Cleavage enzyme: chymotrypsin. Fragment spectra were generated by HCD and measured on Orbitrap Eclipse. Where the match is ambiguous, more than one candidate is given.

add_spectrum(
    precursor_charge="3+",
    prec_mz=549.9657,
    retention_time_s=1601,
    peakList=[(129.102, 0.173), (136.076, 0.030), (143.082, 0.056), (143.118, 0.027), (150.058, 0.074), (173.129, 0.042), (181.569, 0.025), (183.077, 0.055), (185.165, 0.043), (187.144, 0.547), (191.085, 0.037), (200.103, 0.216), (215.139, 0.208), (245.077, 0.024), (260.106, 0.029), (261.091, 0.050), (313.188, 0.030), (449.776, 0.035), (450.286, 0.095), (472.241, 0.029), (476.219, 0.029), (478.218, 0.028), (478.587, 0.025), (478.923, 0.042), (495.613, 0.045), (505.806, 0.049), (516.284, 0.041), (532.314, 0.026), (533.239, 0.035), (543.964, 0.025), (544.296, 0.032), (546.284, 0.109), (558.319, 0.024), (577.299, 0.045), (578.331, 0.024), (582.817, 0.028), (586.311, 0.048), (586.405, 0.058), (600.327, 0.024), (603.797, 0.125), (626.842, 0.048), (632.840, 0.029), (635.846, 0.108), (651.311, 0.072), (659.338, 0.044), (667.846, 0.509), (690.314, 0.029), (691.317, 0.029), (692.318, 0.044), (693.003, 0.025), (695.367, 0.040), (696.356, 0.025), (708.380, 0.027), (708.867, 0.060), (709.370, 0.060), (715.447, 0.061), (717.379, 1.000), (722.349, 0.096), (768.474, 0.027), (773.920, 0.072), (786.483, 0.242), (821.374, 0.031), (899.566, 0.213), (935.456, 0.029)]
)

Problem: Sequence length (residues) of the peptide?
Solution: Length: 14 residues.

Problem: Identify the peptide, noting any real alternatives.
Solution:
1. TLVKDRNVATPRDY: 99%

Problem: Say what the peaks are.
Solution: Imm-Y (136.076), a2 (187.144), b2 (215.139), y12+++ (478.587), y12+++ 13C (478.923), y13+++ (516.284), y4-NH3 (533.239), parent-H2O+++ (543.964), parent-H2O+++ 13C (544.296), y9++ (546.284), y10++ (603.797), y5 (651.311), y11-NH3++ (659.338), y11++ (667.846), y12-H2O++ (708.380), y12-NH3++ (708.867), y12-NH3++ 13C (709.370), y12++ (717.379), y6 (722.349), y13++ (773.920), y8 (935.456)